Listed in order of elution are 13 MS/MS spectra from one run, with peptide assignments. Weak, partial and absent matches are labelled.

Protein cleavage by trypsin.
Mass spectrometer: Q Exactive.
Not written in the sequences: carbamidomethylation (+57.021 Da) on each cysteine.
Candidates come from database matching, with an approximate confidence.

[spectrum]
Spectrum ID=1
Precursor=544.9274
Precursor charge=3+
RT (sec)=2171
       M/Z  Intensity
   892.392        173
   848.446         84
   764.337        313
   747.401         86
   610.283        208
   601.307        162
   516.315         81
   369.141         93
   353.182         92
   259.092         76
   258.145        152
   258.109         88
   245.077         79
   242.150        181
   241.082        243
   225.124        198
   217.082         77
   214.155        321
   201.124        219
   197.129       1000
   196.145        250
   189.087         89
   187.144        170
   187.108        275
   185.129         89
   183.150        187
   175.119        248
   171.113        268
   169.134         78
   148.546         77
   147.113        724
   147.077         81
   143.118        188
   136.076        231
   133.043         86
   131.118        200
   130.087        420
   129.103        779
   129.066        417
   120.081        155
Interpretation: QIEEQLQECRGDK
Conf.: high
Peak annotations:
129.103: y(1)-H2O
130.087: y(1)-NH3
133.043: Imm-C(cam)
147.113: y(1)
214.155: a(2)
225.124: b(2)-NH3
242.150: b(2)
353.182: b(3)-H2O
610.283: b(5)-H2O
764.337: y(6)
892.392: y(7)

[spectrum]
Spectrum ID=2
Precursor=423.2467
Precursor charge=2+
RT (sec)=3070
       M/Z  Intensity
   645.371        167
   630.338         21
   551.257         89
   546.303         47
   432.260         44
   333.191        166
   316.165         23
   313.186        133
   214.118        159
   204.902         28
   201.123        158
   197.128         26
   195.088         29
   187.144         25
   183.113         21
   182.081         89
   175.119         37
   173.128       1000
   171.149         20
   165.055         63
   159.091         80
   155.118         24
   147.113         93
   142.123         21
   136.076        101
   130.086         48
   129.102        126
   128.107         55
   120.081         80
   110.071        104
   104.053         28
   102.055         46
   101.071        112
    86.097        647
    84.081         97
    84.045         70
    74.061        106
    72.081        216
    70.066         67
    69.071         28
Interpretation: TVVNVWK
Conf.: high
Peak annotations:
72.081: Imm-V
74.061: a(1)
84.081: Imm-K-NH3
129.102: y(1)-H2O
130.086: y(1)-NH3
147.113: y(1)
159.091: Imm-W
173.128: a(2)
183.113: b(2)-H2O
201.123: b(2)
214.118: internal VN
313.186: internal VVN
316.165: y(2)-NH3
333.191: y(2)
432.260: y(3)
546.303: y(4)
645.371: y(5)

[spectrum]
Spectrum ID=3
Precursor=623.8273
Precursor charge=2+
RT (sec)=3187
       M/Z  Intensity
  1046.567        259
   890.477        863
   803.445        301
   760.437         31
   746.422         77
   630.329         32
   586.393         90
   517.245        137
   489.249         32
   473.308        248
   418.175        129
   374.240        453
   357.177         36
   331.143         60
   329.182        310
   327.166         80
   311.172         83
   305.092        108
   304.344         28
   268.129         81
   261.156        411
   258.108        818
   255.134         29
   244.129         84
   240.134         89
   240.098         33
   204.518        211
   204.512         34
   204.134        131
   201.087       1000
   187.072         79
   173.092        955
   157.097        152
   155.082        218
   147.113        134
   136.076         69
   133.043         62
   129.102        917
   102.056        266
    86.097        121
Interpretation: unknown

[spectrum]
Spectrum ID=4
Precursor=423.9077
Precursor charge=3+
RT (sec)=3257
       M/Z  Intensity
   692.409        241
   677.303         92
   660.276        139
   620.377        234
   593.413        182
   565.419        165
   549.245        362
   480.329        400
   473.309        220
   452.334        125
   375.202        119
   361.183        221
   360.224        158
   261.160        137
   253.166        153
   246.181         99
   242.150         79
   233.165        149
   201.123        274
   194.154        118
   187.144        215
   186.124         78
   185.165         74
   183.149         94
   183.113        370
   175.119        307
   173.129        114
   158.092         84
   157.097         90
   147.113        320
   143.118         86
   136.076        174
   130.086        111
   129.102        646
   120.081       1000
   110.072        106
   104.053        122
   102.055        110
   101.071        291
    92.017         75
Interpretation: LRPLLQGMGER
Conf.: high
Peak annotations:
101.071: Imm-Q
102.055: Imm-E
104.053: Imm-M
158.092: y(1)-NH3
175.119: y(1)
253.166: b(2)-NH3
361.183: y(3)
452.334: a(4)
480.329: b(4)
549.245: y(5)
565.419: a(5)
593.413: b(5)
660.276: y(6)-NH3
677.303: y(6)

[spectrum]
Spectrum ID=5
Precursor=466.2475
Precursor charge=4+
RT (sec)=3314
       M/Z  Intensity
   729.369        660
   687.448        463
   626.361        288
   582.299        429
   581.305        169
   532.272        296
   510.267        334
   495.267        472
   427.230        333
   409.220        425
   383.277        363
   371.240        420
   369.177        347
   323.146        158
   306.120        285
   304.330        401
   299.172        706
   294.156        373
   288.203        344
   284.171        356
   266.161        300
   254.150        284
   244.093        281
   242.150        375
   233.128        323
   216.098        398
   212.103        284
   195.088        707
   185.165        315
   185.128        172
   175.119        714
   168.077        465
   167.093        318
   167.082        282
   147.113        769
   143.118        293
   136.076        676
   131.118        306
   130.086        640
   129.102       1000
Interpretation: QGLQTALQGHVFSPNHK
Conf.: high
Peak annotations:
129.102: y(1)-H2O
130.086: y(1)-NH3
147.113: y(1)
168.077: b(2)-H2O
266.161: y(2)-H2O
284.171: y(2)
294.156: internal GHV
299.172: b(3)
323.146: internal QGH
409.220: b(4)-H2O
427.230: b(4)
495.267: y(4)
510.267: b(5)-H2O
581.305: b(6)-H2O
582.299: y(5)
729.369: y(6)

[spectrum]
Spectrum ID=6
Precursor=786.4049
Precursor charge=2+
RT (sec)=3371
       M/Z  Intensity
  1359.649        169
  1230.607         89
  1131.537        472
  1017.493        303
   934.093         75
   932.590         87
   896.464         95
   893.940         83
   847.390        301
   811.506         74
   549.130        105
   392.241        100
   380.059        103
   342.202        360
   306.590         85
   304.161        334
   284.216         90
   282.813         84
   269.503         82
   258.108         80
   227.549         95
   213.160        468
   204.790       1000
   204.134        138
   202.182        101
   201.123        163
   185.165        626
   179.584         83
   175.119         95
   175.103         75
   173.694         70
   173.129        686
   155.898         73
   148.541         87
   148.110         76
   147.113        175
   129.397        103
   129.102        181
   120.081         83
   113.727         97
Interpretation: LVEVNGINVENESR
Conf.: high
Peak annotations:
175.119: y(1)
185.165: a(2)
213.160: b(2)
342.202: b(3)
847.390: y(7)
1017.493: y(9)
1131.537: y(10)
1230.607: y(11)
1359.649: y(12)

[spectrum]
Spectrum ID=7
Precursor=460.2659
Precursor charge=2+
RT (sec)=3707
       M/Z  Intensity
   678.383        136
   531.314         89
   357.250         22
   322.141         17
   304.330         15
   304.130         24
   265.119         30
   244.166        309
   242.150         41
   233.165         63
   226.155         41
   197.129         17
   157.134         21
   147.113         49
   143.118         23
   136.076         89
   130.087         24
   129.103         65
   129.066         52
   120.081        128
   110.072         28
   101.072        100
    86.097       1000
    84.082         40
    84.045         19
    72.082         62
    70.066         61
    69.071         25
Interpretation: GAIFSSLPK
Conf.: high
Peak annotations:
70.066: Imm-P
84.082: Imm-K-NH3
86.097: Imm-L/I
101.072: a(2)
120.081: Imm-F
129.066: b(2)
129.103: y(1)-H2O
130.087: y(1)-NH3
147.113: y(1)
226.155: y(2)-H2O
242.150: b(3)
244.166: y(2)
304.130: internal FSS-H2O
322.141: internal FSS
357.250: y(3)
531.314: y(5)
678.383: y(6)

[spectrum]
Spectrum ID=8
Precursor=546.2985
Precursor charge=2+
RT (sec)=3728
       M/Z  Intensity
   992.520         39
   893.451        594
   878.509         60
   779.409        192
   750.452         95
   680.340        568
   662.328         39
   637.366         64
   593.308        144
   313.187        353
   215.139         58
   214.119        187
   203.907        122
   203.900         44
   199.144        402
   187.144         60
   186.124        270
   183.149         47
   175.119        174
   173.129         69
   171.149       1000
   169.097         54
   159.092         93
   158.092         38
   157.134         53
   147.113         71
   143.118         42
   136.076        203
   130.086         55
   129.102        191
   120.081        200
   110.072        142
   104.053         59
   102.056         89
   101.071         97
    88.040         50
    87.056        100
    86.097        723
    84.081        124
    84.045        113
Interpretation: VAAAVYSSAPR
Conf.: low
Peak annotations:
136.076: Imm-Y
143.118: a(2)
158.092: y(1)-NH3
175.119: y(1)
214.119: internal AAA
313.187: b(4)
662.328: y(6)-H2O
680.340: y(6)
779.409: y(7)
992.520: y(10)

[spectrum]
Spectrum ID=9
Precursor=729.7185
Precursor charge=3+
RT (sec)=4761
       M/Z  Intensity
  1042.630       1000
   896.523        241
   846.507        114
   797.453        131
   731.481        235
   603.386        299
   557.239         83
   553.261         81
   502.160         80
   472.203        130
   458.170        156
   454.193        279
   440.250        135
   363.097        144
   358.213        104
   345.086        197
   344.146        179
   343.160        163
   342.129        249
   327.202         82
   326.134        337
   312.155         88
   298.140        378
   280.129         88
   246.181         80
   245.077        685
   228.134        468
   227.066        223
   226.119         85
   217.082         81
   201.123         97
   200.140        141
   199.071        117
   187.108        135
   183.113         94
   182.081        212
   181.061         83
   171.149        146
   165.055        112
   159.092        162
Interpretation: unassigned

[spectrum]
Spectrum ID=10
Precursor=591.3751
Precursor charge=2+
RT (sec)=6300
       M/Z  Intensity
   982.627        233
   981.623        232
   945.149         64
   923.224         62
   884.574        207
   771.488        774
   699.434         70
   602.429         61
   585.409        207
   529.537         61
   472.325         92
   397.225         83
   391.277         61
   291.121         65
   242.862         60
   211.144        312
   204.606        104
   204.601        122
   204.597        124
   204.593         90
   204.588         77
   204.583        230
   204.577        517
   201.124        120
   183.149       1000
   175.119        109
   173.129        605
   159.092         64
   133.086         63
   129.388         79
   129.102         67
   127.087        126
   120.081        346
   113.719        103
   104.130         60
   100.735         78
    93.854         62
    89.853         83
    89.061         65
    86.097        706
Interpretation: SIPIWLLLAR
Conf.: high
Peak annotations:
86.097: Imm-L/I
159.092: Imm-W
173.129: a(2)
175.119: y(1)
183.149: internal IP-CO
201.124: b(2)
211.144: internal IP
397.225: internal PIW
472.325: y(4)
585.409: y(5)
771.488: y(6)
884.574: y(7)
981.623: y(8)
982.627: y(8) iso1

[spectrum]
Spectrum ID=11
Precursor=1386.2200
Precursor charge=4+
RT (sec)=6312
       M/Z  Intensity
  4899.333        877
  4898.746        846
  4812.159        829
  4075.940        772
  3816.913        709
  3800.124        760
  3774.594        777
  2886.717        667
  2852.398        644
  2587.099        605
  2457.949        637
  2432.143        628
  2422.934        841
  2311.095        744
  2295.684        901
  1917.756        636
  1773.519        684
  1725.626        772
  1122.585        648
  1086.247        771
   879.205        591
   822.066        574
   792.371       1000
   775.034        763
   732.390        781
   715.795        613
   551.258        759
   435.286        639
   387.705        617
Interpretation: unknown

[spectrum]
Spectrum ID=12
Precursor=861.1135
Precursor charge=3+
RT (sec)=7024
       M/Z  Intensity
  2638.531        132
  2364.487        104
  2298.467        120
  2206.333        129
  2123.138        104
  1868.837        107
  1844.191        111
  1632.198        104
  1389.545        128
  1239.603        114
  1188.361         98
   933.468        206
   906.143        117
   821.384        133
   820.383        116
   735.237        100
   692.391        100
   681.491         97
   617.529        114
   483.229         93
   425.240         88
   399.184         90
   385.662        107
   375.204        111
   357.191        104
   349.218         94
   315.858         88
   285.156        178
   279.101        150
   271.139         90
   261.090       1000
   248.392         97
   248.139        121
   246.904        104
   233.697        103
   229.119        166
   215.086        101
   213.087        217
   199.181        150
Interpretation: not identified

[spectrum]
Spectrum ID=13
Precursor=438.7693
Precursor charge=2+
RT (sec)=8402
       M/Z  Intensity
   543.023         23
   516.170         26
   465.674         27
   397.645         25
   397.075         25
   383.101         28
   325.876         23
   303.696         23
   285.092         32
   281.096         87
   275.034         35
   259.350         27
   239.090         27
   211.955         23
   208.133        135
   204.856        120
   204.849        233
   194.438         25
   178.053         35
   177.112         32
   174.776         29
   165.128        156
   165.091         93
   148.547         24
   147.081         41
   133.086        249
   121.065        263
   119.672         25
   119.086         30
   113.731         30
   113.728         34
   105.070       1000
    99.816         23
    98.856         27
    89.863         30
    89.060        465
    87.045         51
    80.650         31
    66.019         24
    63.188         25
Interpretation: no reliable match